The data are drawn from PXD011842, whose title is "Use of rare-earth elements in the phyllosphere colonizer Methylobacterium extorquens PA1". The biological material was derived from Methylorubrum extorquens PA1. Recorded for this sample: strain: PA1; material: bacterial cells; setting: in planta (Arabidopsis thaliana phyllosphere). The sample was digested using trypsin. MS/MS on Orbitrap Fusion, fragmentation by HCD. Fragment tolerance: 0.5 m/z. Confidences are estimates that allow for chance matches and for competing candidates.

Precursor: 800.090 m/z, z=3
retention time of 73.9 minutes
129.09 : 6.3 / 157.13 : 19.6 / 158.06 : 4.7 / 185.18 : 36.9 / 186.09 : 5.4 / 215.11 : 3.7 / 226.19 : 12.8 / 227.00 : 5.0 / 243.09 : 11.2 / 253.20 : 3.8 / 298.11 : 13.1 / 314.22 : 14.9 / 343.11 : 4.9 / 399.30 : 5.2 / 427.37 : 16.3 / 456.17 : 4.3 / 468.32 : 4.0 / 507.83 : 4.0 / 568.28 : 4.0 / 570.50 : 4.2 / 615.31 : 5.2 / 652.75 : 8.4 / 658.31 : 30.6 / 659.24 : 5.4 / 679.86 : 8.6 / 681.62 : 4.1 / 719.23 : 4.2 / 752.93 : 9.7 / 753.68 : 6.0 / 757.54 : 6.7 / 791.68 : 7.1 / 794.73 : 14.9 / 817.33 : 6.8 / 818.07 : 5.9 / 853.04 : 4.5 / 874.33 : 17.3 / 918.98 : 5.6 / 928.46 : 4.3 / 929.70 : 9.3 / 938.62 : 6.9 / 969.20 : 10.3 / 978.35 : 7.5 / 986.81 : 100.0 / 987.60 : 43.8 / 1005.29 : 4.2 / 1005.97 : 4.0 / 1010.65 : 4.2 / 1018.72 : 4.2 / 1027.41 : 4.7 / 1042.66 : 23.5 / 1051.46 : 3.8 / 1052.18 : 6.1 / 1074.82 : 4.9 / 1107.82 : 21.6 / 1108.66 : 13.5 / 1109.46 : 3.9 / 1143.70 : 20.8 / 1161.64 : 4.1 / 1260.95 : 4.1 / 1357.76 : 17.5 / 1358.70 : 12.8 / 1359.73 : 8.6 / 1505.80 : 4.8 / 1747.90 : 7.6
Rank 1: LALEPQIEFPKDEEQTIIER [high, 90%]
Modified residues: none
Formula: C107H172N26O36
Monoisotopic mass: 2397.2428 Da
Source protein: Trigger factor (tig, A9W5F4)
Position in protein: 86-105
Measured neutral mass: 2397.248 Da
Order not fixed by the main ion series: L1-A2, P5-Q6, P10-R20
Matched peaks:
157.13,a2 or y1-H2O
185.18,b2
298.11,b3
427.37,b4
658.31,y16^3
752.93,y12^2
817.33,y13^2
874.33,y14^2
986.81,y16^2
1051.46,y17^2
1107.82,y18^2
1357.76,y11
1358.70,y11+i